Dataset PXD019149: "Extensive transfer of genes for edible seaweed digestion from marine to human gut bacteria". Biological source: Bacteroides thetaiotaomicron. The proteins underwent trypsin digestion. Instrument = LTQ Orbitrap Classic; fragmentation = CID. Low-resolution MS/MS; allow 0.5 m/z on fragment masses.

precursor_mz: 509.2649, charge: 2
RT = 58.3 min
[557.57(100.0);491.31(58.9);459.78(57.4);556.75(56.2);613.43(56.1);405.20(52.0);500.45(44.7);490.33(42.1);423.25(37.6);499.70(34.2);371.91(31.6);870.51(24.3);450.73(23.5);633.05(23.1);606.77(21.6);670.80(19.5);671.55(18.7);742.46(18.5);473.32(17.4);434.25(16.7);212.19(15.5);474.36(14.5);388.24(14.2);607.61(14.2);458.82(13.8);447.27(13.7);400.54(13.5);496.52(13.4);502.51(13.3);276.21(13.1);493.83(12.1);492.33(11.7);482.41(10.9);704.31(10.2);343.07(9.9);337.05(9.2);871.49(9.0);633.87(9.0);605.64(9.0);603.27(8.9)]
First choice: IVTWIEQE
Assignment confidence: 99%
Molecular formula: C47H72N10O15; Mass error: -2.6 ppm
Fragment matches: y2 (276.21), y3 (405.20), b4-H2O (482.41), precursor-H2O²⁺ (500.45), b5 (613.43), y5 (704.31), b6 (742.46), b7 (870.51), b7 isotope (871.49)